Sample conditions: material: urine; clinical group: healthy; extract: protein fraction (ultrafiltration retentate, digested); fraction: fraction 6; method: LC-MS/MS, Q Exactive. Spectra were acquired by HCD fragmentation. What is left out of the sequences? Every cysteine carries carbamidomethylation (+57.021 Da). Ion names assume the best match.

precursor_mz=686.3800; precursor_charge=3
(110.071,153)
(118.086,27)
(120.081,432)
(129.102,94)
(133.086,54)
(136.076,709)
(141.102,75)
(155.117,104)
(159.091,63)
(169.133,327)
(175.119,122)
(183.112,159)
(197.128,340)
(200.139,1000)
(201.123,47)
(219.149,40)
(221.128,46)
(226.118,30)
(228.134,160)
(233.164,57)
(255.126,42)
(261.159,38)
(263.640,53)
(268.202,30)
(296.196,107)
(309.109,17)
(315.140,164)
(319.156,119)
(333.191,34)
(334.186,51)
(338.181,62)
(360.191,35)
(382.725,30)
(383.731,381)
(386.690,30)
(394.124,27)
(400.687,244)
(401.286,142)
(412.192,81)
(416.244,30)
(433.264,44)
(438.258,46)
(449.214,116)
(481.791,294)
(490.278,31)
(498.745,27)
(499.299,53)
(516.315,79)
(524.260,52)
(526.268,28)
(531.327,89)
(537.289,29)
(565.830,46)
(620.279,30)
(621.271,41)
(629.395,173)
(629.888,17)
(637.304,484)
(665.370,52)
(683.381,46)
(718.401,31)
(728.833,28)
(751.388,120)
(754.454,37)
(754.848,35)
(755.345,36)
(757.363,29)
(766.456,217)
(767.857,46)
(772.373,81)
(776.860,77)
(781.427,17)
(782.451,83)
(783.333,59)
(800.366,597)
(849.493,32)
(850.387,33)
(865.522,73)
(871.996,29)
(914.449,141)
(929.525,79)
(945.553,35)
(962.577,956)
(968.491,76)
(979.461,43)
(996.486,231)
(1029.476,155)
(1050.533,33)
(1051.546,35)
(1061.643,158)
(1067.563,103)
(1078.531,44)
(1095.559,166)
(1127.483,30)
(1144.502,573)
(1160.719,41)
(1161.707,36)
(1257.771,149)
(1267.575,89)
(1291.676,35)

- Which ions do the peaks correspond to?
  y3 (401.286) | y4 (516.315) | y5 (629.395) | y6 (766.456) | y6²⁺ (383.731) | y7 (865.522) | y7²⁺ (433.264) | y8 (962.577) | y8²⁺ (481.791) | y9 (1061.643) | y9²⁺ (531.327) | y10 (1160.719) | y11 (1257.771) | y15²⁺ (871.996) | b2 (315.140) | b3 (412.192) | b4²⁺ (255.126) | b5 (637.304) | b5²⁺ (319.156) | b6 (800.366) | b6²⁺ (400.687) | b7²⁺ (449.214) | b8 (996.486) | b8²⁺ (498.745) | b9 (1095.559) | b11 (1291.676) | y8-NH3 (945.553) | b5-NH3 (620.279) | b6-NH3 (783.333) | b8-NH3 (979.461) | b9-NH3 (1078.531) | a6 (772.373) | a8 (968.491) | a9 (1067.563) | int. PV-CO (169.133) | int. PV (197.128) | int. PQ (226.118) | int. PVV (296.196) | int. PVH (334.186) | int. YPV (360.191) | int. PVHLDR (718.401) | imm H (110.071) | imm Y (136.076)

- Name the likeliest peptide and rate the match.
  [+43.0058]-RDPPQYPVVPVHLDRII
Estimated confidence: high, 99%

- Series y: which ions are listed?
  y3, y4, y5, y6, y7, y8, y9, y10, y11 and y15.